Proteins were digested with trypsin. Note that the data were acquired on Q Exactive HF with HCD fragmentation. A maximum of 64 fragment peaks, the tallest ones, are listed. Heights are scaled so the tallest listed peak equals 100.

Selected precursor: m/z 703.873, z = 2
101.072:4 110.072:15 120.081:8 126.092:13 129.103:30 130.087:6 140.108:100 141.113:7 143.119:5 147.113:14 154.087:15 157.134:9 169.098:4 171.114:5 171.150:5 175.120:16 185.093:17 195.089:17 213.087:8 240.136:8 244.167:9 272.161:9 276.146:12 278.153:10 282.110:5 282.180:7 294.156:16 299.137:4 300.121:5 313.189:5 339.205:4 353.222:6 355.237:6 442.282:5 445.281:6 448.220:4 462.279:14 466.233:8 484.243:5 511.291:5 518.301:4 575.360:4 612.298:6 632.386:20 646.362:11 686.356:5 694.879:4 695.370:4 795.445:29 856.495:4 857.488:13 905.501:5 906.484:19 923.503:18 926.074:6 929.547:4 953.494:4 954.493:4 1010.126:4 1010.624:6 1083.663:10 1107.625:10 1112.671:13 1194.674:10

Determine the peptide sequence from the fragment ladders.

The 2+ precursor at m/z 703.873 corresponds to a neutral mass of 1405.731 Da.

y ions: C-terminus first, starting mass water plus a proton (19.018):
y1 147.113: +128.095 = K
y2 278.153: +131.040 = M
y? 462.279: +184.126 = a gap that could be A + L/I
y? 575.360: +113.081 = L/I
y? 632.386: +57.026 = G
y? 795.445: +163.059 = Y
y? 923.503: +128.058 = Q
y? 1107.625: +184.122 = a gap that could be A + L/I
y? 1194.674: +87.049 = S
Difference between MH+ and the last y ion: 212.06 = a gap that could be D + P

Here is the b series, read from the N-terminus and starting from a proton (1.007):
b2 213.087: +212.080 = a gap that could be D + P
b3 300.121: +87.034 = S
b? 484.243: +184.122 = a gap that could be A + L/I
b? 612.298: +128.055 = Q

Putting the steps together: [gap 212.080]S[gap 184.122]QYGL[gap 184.126]MK. This is not a full sequence. L = Leu or Ile.

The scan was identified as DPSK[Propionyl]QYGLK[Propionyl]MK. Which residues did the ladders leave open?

212.080: DP, 212.080 by calculation
184.122: K[Propionyl], 184.121 by calculation
184.126: K[Propionyl], 184.121 by calculation
Calculated mass 1405.728 Da; observed 1405.731 Da.

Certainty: 90%
Ion assignments: 101.072 = immonium Q; 129.103 = y1-H2O; 130.087 = y1-NH3; 147.113 = y1; 185.093 = a2; 213.087 = b2; 278.153 = y2; 282.110 = b3-H2O; 300.121 = b3; 355.237 = internal-GLK[Propionyl]; 462.279 = y3; 466.233 = b4-H2O; 484.243 = b4; 518.301 = internal-YGLK[Propionyl]; 575.360 = y4; 612.298 = b5; 632.386 = y5; 646.362 = y10 2+; 694.879 = precursor-H2O 2+; 695.370 = precursor-NH3 2+; 795.445 = y6; 906.484 = y7-NH3; 923.503 = y7; 1107.625 = y8; 1194.674 = y9